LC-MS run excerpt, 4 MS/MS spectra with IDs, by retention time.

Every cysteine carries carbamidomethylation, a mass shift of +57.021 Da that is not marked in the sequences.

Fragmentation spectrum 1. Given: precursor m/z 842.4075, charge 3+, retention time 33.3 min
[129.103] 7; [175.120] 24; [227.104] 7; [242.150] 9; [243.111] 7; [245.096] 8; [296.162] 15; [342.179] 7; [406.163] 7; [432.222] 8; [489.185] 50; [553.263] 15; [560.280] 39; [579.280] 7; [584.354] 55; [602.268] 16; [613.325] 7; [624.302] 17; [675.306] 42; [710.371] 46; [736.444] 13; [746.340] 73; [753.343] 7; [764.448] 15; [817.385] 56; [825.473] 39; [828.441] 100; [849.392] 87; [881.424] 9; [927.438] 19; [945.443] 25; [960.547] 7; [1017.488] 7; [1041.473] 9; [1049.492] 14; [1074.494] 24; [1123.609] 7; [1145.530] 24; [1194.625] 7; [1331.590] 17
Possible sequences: {"RVLSQPM[Oxidation]PPTAGEAEQAADQQER": 0.99}
Modifications: oxidation on M7
Protein: Hsp70-binding protein 1 (HSPBP1, Q9NZL4)
Protein positions: 98-120
Protein's organism: Homo sapiens
Order not shown by the fragments: R1-Q5, P6-M7, P8-T10, G12-E13, Q21-E22
Fragment assignments:
ion	m/z
b7	828.441
y16^2+	849.392
y6	746.340
y7	817.385
b5	584.354
y5	675.306
y4	560.280
y8	945.443
y9	1074.494
y10	1145.530
y1	175.120
y8-H2O	927.438
y12	1331.590
b7-CH4SO	764.448
internal PPTAGE	553.263
internal PPT	296.162
internal PM[Oxidation]	245.096
y3	432.222
b11	1194.625
b10	1123.609

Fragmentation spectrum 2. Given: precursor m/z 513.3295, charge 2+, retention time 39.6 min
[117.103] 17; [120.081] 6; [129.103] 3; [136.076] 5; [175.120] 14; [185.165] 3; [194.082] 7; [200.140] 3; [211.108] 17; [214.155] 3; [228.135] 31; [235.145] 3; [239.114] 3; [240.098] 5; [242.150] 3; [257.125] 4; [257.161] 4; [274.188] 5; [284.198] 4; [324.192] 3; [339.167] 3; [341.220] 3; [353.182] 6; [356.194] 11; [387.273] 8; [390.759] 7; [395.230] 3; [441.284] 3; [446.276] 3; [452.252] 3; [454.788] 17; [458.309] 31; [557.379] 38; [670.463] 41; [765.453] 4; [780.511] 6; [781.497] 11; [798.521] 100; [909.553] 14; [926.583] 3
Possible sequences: {"VQQLVALVR": 0.99}
Modifications: none
Protein: Hsp70-binding protein 1 (HSPBP1, Q9NZL4)
Protein positions: 274-282
Protein's organism: Homo sapiens
Order not shown by the fragments: none
Fragment assignments:
ion	m/z
y7	798.521
y6	670.463
y5	557.379
y4	458.309
b2	228.135
b2-NH3	211.108
y8-NH3	909.553
y1	175.120
y7-NH3	781.497
b3	356.194
y3	387.273
y2	274.188
internal QQ	257.125
internal LVA	284.198
y2-NH3	257.161
internal QL	242.150
b4-NH3	452.252
internal QLV	341.220
internal QL-CO	214.155
b3-NH3	339.167
y4-NH3	441.284
a2	200.140
y8	926.583

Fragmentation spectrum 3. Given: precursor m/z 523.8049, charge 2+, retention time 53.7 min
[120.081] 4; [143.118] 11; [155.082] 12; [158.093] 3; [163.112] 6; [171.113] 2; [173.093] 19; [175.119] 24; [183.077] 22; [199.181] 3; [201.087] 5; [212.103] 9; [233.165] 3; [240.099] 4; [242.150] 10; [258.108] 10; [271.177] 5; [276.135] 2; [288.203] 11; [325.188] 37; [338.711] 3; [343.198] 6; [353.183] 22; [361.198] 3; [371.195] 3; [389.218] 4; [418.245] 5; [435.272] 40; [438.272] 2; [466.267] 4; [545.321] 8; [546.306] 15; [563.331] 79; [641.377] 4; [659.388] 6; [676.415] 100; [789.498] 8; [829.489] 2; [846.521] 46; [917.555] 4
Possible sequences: {"EAGLLQFLR": 0.99}
Modifications: none
Protein: Hsp70-binding protein 1 (HSPBP1, Q9NZL4)
Protein positions: 220-228
Protein's organism: Homo sapiens
Order not shown by the fragments: none
Fragment assignments:
ion	m/z
y5	676.415
y4	563.331
y7	846.521
y3	435.272
y1	175.119
b2-H2O	183.077
b4-H2O	353.183
a2	173.093
y4-NH3	546.306
y2	288.203
internal GL-CO	143.118
internal LQ	242.150
b3	258.108
y4-H2O	545.321
y6	789.498
y5-NH3	659.388
a4	343.198
b2	201.087
y3-NH3	418.245
y2-NH3	271.177
y8	917.555
Imm-F	120.081
internal LQF	389.218
b5-H2O	466.267
b3-H2O	240.099
y1-NH3	158.093
b4	371.195
y5^2+	338.711
y7-NH3	829.489
internal GL	171.113
internal QF	276.135

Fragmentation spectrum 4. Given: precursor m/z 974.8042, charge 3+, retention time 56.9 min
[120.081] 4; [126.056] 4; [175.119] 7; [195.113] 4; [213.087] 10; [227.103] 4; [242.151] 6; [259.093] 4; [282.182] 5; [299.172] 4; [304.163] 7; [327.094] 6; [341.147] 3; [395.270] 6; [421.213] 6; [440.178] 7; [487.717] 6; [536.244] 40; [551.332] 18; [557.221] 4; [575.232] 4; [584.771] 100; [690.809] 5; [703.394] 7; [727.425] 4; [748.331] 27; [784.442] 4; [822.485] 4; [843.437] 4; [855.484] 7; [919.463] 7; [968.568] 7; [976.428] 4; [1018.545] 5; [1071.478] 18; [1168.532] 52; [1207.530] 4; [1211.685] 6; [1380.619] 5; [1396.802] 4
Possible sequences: {"LQGLLQMAITAGSEEPDPPPEPMSEER": 0.90}
Modifications: none
Protein: Hsp70-binding protein 1 (HSPBP1, Q9NZL4)
Protein positions: 45-71
Protein's organism: Homo sapiens
Order not shown by the fragments: L1-Q2, L4-M7, T10-E15, P16-D17, P20-E21, P22-E25
Fragment assignments:
ion	m/z
y10^2+	584.771
y10	1168.532
y9^2+	536.244
y6	748.331
y9	1071.478
internal PD	213.087
b8	855.484
y2	304.163
b9	968.568
y1	175.119
b2	242.151
internal PPPE	421.213
y8^2+	487.717
y12	1380.619
y12^2+	690.809
internal EP	227.103
b3	299.172
b7	784.442
internal EE	259.093
internal PP	195.113

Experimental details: The sample is from Homo sapiens. Fragment ions were generated by HCD.